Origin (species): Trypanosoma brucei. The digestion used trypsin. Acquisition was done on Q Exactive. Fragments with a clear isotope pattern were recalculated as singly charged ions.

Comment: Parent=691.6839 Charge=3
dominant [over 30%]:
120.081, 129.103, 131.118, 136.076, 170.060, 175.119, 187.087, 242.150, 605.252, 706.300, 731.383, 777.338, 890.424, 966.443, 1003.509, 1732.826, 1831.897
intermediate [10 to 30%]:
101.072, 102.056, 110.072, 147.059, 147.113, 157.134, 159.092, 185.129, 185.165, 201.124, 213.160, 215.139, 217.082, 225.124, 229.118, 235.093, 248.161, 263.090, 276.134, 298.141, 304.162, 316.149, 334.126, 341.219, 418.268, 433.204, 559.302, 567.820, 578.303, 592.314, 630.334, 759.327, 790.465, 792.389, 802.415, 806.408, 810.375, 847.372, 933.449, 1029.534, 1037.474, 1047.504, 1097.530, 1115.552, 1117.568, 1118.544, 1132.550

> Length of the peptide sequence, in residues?
It contains 18 residues.

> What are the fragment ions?
175.119 = y1 +R, 304.162 = y2 +E, 433.204 = y3 +E, 605.252 = y5 +GD, 706.300 = y6 +T, 777.338 = y7 +A, 890.424 = y8 +L, 1003.509 = y9 +L, 1132.550 = y10 +E, 810.375 = y14(2+), 1732.826 = y15 +L, 1831.897 = y16 +V, 242.150 = b2 +LQ, 341.219 = b3 +V, 592.314 = b10(2+), 759.327 = y7-18, 225.124 = b2-17, 101.072 = Imm-Q, 102.056 = Imm-E

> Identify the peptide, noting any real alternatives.
LQVLEDDKELLATGDEER [firm, 99%]

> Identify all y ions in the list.
y1, y2, y3, y5, y6, y7, y8, y9, y10, y14, y15 and y16.

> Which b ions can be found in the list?
b2, b3 and b10.